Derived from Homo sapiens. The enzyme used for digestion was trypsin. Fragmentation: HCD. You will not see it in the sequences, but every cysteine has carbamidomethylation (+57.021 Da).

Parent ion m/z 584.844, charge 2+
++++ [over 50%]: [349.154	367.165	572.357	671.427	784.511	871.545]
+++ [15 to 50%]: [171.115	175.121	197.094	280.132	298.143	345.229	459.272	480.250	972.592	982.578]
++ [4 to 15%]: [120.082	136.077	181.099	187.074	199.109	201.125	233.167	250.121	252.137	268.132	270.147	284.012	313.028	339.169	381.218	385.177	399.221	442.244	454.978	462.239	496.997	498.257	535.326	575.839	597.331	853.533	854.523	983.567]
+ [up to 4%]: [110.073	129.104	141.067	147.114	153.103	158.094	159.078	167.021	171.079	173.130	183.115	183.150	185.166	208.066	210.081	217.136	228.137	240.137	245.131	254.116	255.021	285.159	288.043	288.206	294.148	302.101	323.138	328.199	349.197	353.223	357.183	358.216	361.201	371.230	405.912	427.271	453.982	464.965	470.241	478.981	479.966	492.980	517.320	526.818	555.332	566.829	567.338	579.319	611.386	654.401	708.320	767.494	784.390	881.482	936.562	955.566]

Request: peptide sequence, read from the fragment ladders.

The precursor has m/z 584.844 and charge 2+, which gives a neutral mass of 1167.673 Da.

The y ladder begins at 19.018 (water plus a proton) and is read from the C-terminus:
y1 175.121: +156.103 = R
y2 288.206: +113.085 = L/I
y3 345.229: +57.023 = G
y4 459.272: +114.043 = N
y5 572.357: +113.085 = L/I
y6 671.427: +99.070 = V
y7 784.511: +113.084 = L/I
y8 871.545: +87.034 = S
y9 972.592: +101.047 = T
Subtracting the last y ion from MH+: 196.09 = a gap that this step does not resolve

Stepping through the b ions from the N-terminus, beginning from a proton (1.007):
b 197.094: +196.087 = a gap that this step does not resolve
b 298.143: +101.049 = T
b 385.177: +87.034 = S
b 498.257: +113.080 = L/I
b 597.331: +99.074 = V
b 881.482: +284.151 = perhaps Q + R (order unknown)
What remains between the final b ion and the whole peptide (MH+, less water)? 269.19 = perhaps L/I + R (order unknown)

Putting the steps together: {196.087}TSLVLNGLR. This is not a full sequence. Read L as L or I.

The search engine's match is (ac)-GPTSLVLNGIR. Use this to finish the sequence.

196.087 Da is (ac)-GP, whose residues add up to 196.085.
Whole peptide: calculated 1167.661 Da, measured 1167.673.

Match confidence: very strong, 99%
Fragment annotation: {"175.121": "y1 +R", "288.206": "y2 +I", "345.229": "y3 +G", "459.272": "y4 +N", "572.357": "y5 +L", "671.427": "y6 +V", "784.511": "y7 +L", "871.545": "y8 +S", "972.592": "y9 +T", "535.326": "y10++ +P", "197.094": "b2 +(ac)-GP", "298.143": "b3 +T", "385.177": "b4 +S", "498.257": "b5 +L", "597.331": "b6 +V", "881.482": "b9 +LNG", "158.094": "y1-NH3", "328.199": "y3-NH3", "442.244": "y4-NH3", "555.332": "y5-NH3", "654.401": "y6-NH3", "853.533": "y8-H2O", "854.523": "y8-NH3", "427.271": "y8-H2O++", "955.566": "y9-NH3", "526.818": "y10-NH3++", "280.132": "b3-H2O", "367.165": "b4-H2O", "480.250": "b5-H2O", "579.319": "b6-H2O", "270.147": "a3", "357.183": "a4", "575.839": "prec-H2O++", "171.115": "GI internal", "173.130": "SL-CO internal", "181.099": "PT-H2O internal", "183.115": "SL-H2O internal", "199.109": "PT internal", "201.125": "SL internal", "228.137": "LN internal", "285.159": "LNG internal", "611.386": "PTSLVL internal"}